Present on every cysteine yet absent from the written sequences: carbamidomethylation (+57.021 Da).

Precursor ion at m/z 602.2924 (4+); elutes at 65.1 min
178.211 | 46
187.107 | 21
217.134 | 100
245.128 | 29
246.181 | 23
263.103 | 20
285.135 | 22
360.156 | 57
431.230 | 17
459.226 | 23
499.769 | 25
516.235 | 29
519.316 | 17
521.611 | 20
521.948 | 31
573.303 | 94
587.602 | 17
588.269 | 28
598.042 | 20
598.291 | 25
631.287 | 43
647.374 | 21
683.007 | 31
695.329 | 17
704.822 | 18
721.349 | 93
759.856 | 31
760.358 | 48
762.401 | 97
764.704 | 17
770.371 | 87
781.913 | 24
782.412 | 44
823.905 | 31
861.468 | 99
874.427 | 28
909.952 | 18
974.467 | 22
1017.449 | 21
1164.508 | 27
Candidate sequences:
1. PFDVEATKEEDFHVDQATTVK, 99%
Modified residues: none | Chemical formula: C106H160N26O38 | Mass error: +0.8 ppm | Explained intensity: 80% | Bond coverage: 16 of 20 | Observed mass: 2405.140 Da | Residues the ladder does not order: E10-D11, A17-T19, V20-K21
Peak annotations:
mz,ion
217.134,a2
245.128,b2
246.181,y2
263.103,int. FD
285.135,int. FH
360.156,b3
431.230,a4
459.226,b4
499.769,y9++
519.316,y5
573.303,y10++
588.269,b5
598.042,prec-NH3++++
598.291,prec-NH3++++ isotope
631.287,b11++
647.374,y6
683.007,y18+++
695.329,y12++
704.822,b12++
721.349,y19+++
759.856,y13++
760.358,b7
762.401,y7
770.371,y20+++
823.905,y14++
861.468,y8
874.427,y15++
909.952,y16++
974.467,y17++

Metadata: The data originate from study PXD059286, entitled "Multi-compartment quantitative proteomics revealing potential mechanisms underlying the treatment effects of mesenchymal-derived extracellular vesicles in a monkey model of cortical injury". Species of origin: Macaca mulatta. The sample: material: depleted plasma; health: cortical injury of primary motor cortex; time: 14 days after injury (before second infusion). Digested with trypsin. Fragmentation: HCD; instrument: Orbitrap Fusion Lumos.